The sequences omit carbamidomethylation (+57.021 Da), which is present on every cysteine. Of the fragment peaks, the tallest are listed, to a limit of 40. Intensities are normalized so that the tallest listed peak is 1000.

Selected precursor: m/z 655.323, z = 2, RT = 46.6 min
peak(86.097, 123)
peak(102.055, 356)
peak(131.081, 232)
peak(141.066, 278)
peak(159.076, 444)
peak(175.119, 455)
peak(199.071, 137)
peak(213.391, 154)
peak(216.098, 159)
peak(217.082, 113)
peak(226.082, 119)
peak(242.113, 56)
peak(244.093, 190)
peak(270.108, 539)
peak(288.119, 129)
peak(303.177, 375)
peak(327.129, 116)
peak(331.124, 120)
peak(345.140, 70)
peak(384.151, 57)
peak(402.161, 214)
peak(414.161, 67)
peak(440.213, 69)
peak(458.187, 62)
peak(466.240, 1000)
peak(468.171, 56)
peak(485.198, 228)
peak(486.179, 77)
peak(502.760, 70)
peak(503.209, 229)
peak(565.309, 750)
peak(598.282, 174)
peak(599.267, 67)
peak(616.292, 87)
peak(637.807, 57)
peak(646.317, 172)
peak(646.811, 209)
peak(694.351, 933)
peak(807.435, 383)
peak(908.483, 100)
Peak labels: {"175.119": "y1 +R", "303.177": "y2 +Q", "466.240": "y3 +Y", "565.309": "y4 +V", "694.351": "y5 +E", "807.435": "y6 +L", "908.483": "y7 +T", "159.076": "b2 +AS", "288.119": "b3 +E", "402.161": "b4 +N", "503.209": "b5 +T", "616.292": "b6 +L", "502.760": "y8-H2O 2+", "141.066": "b2-H2O", "270.108": "b3-H2O", "384.151": "b4-H2O", "485.198": "b5-H2O", "486.179": "b5-NH3", "598.282": "b6-H2O", "599.267": "b6-NH3", "131.081": "a2", "646.317": "prec-H2O 2+", "646.811": "prec-NH3 2+", "199.071": "internal SE-H2O", "216.098": "internal NT", "217.082": "internal SE", "226.082": "internal EN-H2O", "244.093": "internal EN", "327.129": "internal ENT-H2O", "331.124": "internal SEN", "345.140": "internal ENT", "86.097": "imm L/I", "102.055": "imm E"}
ID: ASENTLEVYQR
Confidence: confident
Modified residues: none; Chemical formula: C55H88N16O21; Calculated mass: 1308.6310 Da; Explained intensity: 94%; Backbone bonds with an ion: 9 of 10; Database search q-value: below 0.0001; Organism: Cryptococcus neoformans; Order not fixed by the main ion series: A1-S2

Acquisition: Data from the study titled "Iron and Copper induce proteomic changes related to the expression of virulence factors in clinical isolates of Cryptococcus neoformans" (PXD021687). The sample derives from Cryptococcus neoformans VNI. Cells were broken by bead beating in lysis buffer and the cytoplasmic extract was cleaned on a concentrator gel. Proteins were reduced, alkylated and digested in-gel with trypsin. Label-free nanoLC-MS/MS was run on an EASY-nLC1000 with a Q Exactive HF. Recorded for this sample: strain: clinical isolate 2807 (VNI); material: cytoplasmic protein extract of yeast cells; medium: minimal medium. Protein digestion was performed with trypsin. Which instrument? Q Exactive HF.